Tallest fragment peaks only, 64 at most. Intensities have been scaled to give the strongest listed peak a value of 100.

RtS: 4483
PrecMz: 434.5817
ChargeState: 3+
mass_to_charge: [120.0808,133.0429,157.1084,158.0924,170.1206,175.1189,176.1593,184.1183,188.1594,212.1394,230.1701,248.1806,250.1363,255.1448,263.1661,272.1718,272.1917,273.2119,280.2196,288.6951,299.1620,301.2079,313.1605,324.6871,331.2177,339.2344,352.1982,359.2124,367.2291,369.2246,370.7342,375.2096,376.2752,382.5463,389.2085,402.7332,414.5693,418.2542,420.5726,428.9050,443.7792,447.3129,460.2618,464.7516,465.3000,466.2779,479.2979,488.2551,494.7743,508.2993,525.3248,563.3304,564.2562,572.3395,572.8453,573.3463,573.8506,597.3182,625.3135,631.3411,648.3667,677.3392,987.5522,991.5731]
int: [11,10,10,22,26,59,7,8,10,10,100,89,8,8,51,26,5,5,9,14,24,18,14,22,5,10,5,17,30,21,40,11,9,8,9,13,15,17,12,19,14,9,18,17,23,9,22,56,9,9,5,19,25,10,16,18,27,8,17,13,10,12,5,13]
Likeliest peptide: [TMT6plex]-FRDEPRPR (90%)
Modifications: a TMT 6/10/11-plex tag on the N-terminus
Chemical formula: C54[13C]4H93N18[15N]O15
Mass error: +2.3 ppm
Share of listed intensity explained: 31%
Cleavages seen: 4 of 7
Observed mass: 1300.723 Da
Interpreted peaks: 120.0808 imm F, 157.1084 y1-H2O, 158.0924 y1-NH3, 175.1189 y1, 230.1701 whole tag, 255.1448 y2-NH3, 263.1661 y4^2, 272.1718 y2, 324.6871 b3^2, 389.2085 b4^2, 428.9050 precursor-NH3^3, 508.2993 y4-NH3, 525.3248 y4, 631.3411 b3-NH3, 648.3667 b3

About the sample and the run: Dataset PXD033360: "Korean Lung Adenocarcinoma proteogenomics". Derived from Homo sapiens. The sample: material: lung tissue; clinical group: never-smoker lung adenocarcinoma without EGFR or ALK alteration; extract: tryptic peptides, high-pH reversed-phase fraction, global proteome; fraction: 11. Digestion of the proteins employed trypsin. The measurements used Q Exactive as the mass spectrometer and HCD for fragmentation.